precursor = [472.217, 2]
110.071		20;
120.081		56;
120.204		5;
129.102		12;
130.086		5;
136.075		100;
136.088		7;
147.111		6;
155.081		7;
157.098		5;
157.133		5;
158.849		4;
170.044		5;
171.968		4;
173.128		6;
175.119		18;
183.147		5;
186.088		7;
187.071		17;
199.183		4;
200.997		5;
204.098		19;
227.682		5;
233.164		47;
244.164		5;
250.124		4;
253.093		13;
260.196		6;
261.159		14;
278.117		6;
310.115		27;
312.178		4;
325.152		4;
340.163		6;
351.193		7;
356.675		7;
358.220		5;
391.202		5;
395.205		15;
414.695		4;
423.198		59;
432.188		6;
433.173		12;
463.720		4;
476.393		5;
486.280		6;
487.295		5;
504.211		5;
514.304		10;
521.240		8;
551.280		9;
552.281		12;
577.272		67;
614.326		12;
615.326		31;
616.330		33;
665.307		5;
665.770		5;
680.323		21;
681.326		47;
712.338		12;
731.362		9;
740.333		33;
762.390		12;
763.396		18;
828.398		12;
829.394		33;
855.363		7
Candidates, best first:
- DHGLPGYNA (confidence 0.99)
Modifications: none | Elemental formula: C41H58N12O14 | Explained intensity: 42% | Bond coverage: 6 of 8 | Precursor neutral mass: 942.419 Da | Termini: one end was not made by the enzyme
Identified fragments: {"imm. H": 110.071, "imm. Y": 136.075, "y2-H2O": 186.088, "y2-NH3": 187.071, "y2": 204.098, "b2": 253.093, "b3": 310.115, "a4": 395.205, "b4": 423.198, "int PGYN": 432.188, "y5-NH3": 504.211, "y5": 521.240, "b6": 577.272, "a7": 712.338, "b7": 740.333, "y8": 828.398}

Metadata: Derived from Homo sapiens. Conditions of this sample: material: colon biopsy tissue; clinical group: severe ulcerative colitis; treatment: none (no infliximab history). For digestion, trypsin was used. The mass spectrometer used was Orbitrap Exploris 480, with HCD as the fragmentation method.